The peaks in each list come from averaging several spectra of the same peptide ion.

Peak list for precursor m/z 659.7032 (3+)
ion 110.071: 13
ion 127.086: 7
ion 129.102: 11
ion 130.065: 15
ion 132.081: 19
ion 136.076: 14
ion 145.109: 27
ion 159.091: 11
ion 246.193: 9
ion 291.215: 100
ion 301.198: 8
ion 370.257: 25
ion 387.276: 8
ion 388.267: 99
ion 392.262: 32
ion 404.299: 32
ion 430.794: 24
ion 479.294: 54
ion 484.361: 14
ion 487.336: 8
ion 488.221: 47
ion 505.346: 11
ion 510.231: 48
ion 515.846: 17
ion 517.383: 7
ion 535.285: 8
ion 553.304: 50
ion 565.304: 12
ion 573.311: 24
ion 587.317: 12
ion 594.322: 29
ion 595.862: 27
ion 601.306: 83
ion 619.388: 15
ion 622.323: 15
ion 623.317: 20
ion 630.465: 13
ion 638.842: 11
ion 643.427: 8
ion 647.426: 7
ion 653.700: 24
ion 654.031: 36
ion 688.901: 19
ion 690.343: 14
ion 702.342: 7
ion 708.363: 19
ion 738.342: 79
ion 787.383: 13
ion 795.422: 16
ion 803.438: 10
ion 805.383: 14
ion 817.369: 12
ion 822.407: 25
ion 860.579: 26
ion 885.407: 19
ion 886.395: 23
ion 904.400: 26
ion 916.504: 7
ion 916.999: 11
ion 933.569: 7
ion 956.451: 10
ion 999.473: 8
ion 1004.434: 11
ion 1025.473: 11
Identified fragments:
y1 +K[iTRAQ4plex] 291.215
y2 +P 388.267
y4²⁺ +IK[iTRAQ4plex] 387.276
y5 +S 860.579
y5²⁺ 430.794
y6²⁺ +I 487.336
y7²⁺ +G 515.846
y8²⁺ +C[Carbamidomethyl] 595.862
y9²⁺ +W 688.901
b3 +[iTRAQ4plex]-DNN 488.221
b4 +L 601.306
b5 +W 787.383
b7 +C[Carbamidomethyl]G 1004.434
b11²⁺ 795.422
y2-H2O 370.257
a4 573.311
parent-H2O³⁺ 653.700
parent-NH3³⁺ 654.031
immonium W 159.091
tag ion 145.109
What it could be:
  [iTRAQ4plex]-DNNLWC[Carbamidomethyl]GISIK[iTRAQ4plex]PK[iTRAQ4plex] 99%
Chemical formula: C80[13C]9H145N22[15N]3O23S | Calculated monoisotopic mass: 1976.0879 Da | Matched intensity: 45% | Order not shown by the fragments: D1-N3, I10-K11

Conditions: Species: Plasmodium falciparum. The experiment used HCD for fragmentation.